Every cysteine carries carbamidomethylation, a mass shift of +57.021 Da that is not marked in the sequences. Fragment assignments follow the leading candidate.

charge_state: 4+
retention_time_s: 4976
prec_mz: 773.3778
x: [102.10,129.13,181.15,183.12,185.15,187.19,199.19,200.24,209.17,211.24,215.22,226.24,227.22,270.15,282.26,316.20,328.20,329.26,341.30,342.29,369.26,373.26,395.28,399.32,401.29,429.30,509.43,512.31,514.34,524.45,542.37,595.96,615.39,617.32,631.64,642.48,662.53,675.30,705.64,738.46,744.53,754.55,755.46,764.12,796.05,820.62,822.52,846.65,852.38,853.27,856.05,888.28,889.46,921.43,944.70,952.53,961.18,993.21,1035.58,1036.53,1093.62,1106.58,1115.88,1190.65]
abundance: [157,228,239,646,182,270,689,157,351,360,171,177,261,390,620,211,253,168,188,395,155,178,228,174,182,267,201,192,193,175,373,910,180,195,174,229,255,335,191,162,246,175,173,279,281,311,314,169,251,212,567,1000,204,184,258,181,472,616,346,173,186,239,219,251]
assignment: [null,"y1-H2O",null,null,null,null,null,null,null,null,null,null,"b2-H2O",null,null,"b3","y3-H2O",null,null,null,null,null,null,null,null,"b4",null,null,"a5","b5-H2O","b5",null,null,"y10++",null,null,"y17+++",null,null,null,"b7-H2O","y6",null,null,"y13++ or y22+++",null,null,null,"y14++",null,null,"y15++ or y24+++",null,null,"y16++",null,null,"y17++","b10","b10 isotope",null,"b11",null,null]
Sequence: FPAIIYGGSEAPIAIELDHDQVM(ox)NM(ox)QAK
Probability: 0.90
Modified residues: oxidation on M23 and oxidation on M25; Calculated mass: 3089.4838 Da; Stretches of unproven order: F1-A3, Y6-E10, I13-A14, I15-D18, H19-V22, M23-K28

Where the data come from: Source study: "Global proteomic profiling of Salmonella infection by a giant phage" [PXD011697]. The sample was sourced from Salmonella phage SPN3US. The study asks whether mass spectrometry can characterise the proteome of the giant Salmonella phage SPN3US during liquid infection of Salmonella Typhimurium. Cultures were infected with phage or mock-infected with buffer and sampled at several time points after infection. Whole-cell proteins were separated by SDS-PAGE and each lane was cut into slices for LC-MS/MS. Conditions of this sample: material: cells; medium: M9CA medium with glucose. The digestion used trypsin. Acquired on Orbitrap Fusion Lumos. The fragment scans are low resolution (about ±0.5 m/z).